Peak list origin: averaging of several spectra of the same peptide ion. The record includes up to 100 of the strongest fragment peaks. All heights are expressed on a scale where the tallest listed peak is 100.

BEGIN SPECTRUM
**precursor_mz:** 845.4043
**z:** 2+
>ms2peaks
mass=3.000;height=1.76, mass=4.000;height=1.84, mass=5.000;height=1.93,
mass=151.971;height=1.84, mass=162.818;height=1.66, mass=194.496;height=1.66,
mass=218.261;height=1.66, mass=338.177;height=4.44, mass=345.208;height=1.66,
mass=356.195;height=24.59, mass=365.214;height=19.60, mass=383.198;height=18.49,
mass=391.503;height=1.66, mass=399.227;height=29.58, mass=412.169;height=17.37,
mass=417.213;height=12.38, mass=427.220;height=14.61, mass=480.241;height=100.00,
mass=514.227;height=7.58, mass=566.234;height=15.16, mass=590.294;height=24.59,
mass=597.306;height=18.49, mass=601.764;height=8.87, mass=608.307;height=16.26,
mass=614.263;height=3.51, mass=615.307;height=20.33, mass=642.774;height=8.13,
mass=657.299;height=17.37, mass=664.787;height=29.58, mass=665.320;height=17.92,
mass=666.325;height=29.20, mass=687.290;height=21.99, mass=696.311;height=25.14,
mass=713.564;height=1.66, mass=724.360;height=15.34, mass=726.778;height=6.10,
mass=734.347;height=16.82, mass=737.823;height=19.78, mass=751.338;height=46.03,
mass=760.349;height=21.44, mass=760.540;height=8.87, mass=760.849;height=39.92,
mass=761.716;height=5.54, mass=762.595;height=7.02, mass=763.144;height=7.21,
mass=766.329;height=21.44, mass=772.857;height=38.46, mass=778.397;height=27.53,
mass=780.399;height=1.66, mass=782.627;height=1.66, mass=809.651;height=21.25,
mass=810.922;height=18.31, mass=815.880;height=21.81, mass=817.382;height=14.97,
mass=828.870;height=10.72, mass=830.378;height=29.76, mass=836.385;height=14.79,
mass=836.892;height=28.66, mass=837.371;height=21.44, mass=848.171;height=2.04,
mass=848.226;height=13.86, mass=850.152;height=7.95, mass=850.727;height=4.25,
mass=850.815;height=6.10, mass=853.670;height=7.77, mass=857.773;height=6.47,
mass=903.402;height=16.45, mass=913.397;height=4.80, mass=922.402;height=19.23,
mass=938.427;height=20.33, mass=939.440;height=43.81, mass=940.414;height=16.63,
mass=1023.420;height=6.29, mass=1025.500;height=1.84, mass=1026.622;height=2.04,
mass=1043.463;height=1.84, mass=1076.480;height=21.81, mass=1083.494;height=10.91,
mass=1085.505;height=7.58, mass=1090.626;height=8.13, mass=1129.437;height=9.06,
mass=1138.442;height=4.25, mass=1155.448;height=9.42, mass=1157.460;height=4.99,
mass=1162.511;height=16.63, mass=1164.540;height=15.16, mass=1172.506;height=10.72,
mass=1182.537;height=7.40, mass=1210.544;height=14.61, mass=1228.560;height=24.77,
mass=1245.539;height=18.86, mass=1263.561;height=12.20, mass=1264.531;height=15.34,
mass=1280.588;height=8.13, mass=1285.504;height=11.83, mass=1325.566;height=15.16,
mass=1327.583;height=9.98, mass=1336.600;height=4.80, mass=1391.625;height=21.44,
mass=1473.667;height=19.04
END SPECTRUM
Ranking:
1) GIQGATSHC[Carbamidomethyl]LGQN[Deamidated]FAK (confident)
Molecular formula: C71H112N22O24S
Monoisotopic mass: 1688.7941 Da
Intensity explained: 40%
Residues whose order the peaks leave open: G1-I2, F14-K16
Peak labels: 365.214 y3; 480.241 y4; 608.307 y5; 665.320 y6; 778.397 y7; 938.427 y8; 1162.511 y10; 1263.561 y11; 1391.625 y13; 696.311 y13++; 760.349 y14++; 356.195 b4; 427.220 b5; 615.307 b7; 1210.544 b12; 1325.566 b13; 1245.539 y11-H2O; 687.290 y13-H2O++; 751.338 y14-H2O++; 338.177 b4-H2O; 597.306 b7-H2O; 734.347 b8-H2O; 399.227 a5; 836.385 precursor-H2O++; 836.892 precursor-NH3++

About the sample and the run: Sample species: Zea mays. The technique used to fragment the peptides was CID.